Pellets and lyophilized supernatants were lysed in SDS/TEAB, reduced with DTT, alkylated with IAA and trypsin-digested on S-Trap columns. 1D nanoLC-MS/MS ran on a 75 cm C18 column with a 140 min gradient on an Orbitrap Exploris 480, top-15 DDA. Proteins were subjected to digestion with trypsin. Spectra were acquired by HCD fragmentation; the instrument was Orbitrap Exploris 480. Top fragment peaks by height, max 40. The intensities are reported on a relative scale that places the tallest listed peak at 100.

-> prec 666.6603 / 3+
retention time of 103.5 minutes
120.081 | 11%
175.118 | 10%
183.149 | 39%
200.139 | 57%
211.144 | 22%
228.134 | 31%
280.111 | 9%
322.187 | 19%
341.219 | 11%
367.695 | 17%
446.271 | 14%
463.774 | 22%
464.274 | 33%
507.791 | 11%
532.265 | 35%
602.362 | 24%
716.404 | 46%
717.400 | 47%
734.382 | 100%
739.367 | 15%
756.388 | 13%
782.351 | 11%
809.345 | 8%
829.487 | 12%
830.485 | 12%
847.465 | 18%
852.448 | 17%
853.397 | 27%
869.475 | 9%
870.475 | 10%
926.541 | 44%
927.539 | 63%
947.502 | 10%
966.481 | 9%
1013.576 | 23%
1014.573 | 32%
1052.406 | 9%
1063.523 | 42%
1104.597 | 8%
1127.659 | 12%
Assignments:
120.081  Imm-F
175.118  y1+
280.111  a2+
322.187  y2+
367.695  y6++
734.382  y6+
809.345  b7+
847.465  y7+
Leading candidate: FC[Carbamidomethyl]TTEGIENVIPLSDFR
Confidence: strong
Monoisotopic mass: 1996.9564 Da
Error: +1.3 ppm
Cleavages seen: 5 of 16
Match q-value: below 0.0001
Precursor neutral mass: 1996.959 Da
Another precursor seems to contribute: NLLENTALLSPINGVVTAR (3+, m/z 665.71): b2+ 228.134, b3+ 341.219, y4+ 446.271, y6+ 602.362, y7+ 716.404, b7+ 756.388, y8+ 829.487, b8+ 869.475, y9+ 926.541, y10+ 1013.576